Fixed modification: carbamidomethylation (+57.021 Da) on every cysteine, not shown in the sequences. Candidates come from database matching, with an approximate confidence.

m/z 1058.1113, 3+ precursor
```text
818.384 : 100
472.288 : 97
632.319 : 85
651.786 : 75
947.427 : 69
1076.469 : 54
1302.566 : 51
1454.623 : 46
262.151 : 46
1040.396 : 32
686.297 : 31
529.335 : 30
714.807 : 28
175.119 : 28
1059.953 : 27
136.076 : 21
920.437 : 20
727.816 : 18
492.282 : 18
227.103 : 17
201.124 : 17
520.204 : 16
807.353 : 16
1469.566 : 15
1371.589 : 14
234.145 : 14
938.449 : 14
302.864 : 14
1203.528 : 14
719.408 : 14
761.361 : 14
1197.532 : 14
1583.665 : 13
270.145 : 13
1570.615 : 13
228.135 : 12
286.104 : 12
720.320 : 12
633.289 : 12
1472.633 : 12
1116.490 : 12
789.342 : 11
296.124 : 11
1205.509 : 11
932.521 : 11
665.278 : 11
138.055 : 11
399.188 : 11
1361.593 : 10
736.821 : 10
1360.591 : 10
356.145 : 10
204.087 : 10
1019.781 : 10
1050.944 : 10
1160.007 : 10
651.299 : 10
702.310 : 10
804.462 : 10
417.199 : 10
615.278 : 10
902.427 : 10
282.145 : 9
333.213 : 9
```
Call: ISSESFSSLGSDYLETS(+79.97)PEEEGECPLSR
Assignment confidence: almost certain, 99%
Molecular formula: C129H199N32O57PS
Monoisotopic mass: 3171.3115 Da
Mass error: +0.2 ppm
Intensity explained: 67%
Protein match: Guanylate cyclase soluble subunit alpha-2 (GUCY1A2, P33402)
Position in protein: 6-33
Peak identities:
mz,ion
136.08,imm(Y)
175.12,y1
201.12,b2
227.10,int PE
228.14,y4-17(2+)
262.15,y2
270.15,b3-18
356.15,int PEE
399.19,b4-18
417.20,b4
472.29,y4
632.32,y5
633.29,b6-18
651.30,b6
651.79,y11(2+)
686.30,y12-98(2+)
720.32,b7-18
736.82,y13-98(2+)
761.36,y6
807.35,b8-18
818.38,y7
920.44,b9-18
938.45,b9
947.43,y8
1076.47,y9
1197.53,b12
1205.51,y10
1302.57,y11
1360.59,b13
1361.59,b13+i
1371.59,y12-98
1469.57,y12
1472.63,y13-98
1570.62,y13

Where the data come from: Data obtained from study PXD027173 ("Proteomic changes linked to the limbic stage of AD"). The sample was taken from Homo sapiens. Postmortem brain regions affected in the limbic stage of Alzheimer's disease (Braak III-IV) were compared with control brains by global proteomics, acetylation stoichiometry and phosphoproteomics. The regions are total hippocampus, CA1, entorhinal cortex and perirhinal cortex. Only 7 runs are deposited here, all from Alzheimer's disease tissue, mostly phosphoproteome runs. The sample: material: brain tissue, entorhinal cortex; clinical group: Alzheimer's disease (Braak stage III-IV); extract: Fe(III)-IMAC phosphopeptide enrichment. Peptides were produced with trypsin as the protease. MS instrument: Q Exactive HF | fragmentation: HCD.